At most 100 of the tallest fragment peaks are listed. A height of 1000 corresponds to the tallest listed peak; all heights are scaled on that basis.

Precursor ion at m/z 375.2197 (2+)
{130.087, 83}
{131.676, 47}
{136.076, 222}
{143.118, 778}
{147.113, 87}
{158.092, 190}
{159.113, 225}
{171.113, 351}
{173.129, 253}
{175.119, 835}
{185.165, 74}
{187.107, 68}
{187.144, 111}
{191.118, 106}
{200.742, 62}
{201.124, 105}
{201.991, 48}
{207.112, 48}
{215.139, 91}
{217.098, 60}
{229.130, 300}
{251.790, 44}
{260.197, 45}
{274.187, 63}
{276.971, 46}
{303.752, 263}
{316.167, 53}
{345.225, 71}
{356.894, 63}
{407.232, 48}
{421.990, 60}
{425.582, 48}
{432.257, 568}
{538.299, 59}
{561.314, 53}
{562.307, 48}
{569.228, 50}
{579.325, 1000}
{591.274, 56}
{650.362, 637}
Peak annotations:
* 579.33 = y5+
* 175.12 = y1+
* 143.12 = a2+
* 650.36 = y6+
* 432.26 = y4+
* 171.11 = b2+
* 229.13 = y2-NH3+
* 159.11 = internal-SV-CO
* 158.09 = y1-NH3+
* 345.23 = y3+
* 187.11 = internal-SV
* 561.31 = y5-H2O+
Call: VAFSVAR
Certainty: high, 85%
Modified residues: none; Calculated monoisotopic mass: 748.4232 Da; Precursor mass error: +2.2 ppm

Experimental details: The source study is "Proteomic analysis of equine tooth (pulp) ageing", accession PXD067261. The sample analysed here came from Equus caballus. Proteins were proteolysed with trypsin. Recorded on Q Exactive HF.